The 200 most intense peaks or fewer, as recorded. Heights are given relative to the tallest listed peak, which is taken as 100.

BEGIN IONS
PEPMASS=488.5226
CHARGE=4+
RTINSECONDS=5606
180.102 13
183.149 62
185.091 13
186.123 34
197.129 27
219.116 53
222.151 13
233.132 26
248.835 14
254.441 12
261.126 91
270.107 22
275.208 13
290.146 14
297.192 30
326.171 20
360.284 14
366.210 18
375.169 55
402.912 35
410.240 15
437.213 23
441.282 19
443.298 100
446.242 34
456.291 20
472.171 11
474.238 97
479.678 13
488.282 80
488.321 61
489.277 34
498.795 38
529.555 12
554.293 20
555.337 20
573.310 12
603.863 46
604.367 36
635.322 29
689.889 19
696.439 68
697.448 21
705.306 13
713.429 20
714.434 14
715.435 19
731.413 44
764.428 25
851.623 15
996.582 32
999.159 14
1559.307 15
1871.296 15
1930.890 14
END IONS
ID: M[+15.9949]LNVVGDPIDGKGPVPAKK
Chance of being right: 0.99
Formula: C86H147N23O26S
Explained intensity: 56%
Bonds covered: 11 of 18
Neutral mass: 1950.061 Da
Residues the ladder does not order: M1-L2, G6-D7, G11-K12, G13-V15, P16-A17
Assigned peaks: 186.123 -> int(GK) | 197.129 -> b2-CH4SO | 222.151 -> y4^2 | 233.132 -> a2 | 261.126 -> b2 | 270.107 -> int(GDP) | 275.208 -> y2 | 297.192 -> int(PAK) | 326.171 -> int(DPI) | 375.169 -> b3 | 402.912 -> y12^3 | 410.240 -> b4-CH4SO | 441.282 -> y9^2 | 443.298 -> y4 | 446.242 -> a4 | 474.238 -> b4 | 498.795 -> y10^2 | 555.337 -> y11^2 | 573.310 -> b5 | 603.863 -> y12^2 | 604.367 -> y12^2 13C | 689.889 -> y14^2 | 696.439 -> y7 | 697.448 -> y7 13C | 996.582 -> y10

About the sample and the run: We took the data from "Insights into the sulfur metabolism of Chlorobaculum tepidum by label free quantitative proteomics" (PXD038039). Sampled organism(s): Chlorobaculum tepidum TLS. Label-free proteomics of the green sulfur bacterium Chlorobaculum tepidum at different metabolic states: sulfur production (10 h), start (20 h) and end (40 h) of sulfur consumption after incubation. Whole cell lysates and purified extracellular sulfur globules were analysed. Digestion protease: trypsin. The spectra were recorded with HCD fragmentation.